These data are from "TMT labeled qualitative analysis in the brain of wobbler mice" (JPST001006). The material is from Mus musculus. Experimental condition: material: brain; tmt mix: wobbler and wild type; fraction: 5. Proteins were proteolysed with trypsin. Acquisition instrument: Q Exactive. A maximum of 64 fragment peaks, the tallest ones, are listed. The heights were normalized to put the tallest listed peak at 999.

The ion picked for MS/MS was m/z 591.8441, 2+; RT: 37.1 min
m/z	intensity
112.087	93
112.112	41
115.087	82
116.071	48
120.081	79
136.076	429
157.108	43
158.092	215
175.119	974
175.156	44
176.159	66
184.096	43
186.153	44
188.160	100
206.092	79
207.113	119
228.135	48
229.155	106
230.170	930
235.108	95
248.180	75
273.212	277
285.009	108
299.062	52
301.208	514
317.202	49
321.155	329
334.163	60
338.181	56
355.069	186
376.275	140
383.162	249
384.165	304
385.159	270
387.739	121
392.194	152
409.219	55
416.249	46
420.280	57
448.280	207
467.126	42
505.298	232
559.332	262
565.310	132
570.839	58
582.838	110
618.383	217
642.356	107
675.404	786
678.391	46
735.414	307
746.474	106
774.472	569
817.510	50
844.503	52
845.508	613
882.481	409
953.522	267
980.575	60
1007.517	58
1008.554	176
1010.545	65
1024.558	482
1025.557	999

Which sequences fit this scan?
(+229.16)-AFGLGVAYR
Match probability: 99%
Not ruled out: none found

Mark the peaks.
- y1 +R, 175.119
- y2 +Y, 338.181
- y3 +A, 409.219
- y5 +GV, 565.310
- y6 +L, 678.391
- y7 +G, 735.414
- y8 +F, 882.481
- b1 +(+229.16)-A, 301.208
- b2 +F, 448.280
- b3 +G, 505.298
- b4 +L, 618.383
- b5 +G, 675.404
- b6 +V, 774.472
- b7 +A, 845.508
- y1-18, 157.108
- y1-17, 158.092
- y2-17, 321.155
- y3-17, 392.194
- a1, 273.212
- a2, 420.280
- a6, 746.474
- a7, 817.510
- precursor-18^2, 582.838
- AY-28 internal, 207.113
- GLG internal, 228.135
- AY internal, 235.108
- imm(R-17), 112.087
- imm(F), 120.081
- imm(Y), 136.076
- whole tag, 230.170

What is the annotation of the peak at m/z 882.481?
The peak at m/z 882.481 is y8: the last 8 residues (FGLGVAYR), charge 1+.

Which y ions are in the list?
y1, y2, y3, y5, y6, y7 and y8.

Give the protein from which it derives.
Fibronectin type III and SPRY domain-containing protein 1 (Fsd1, Q7TPM6), residues 368 to 376.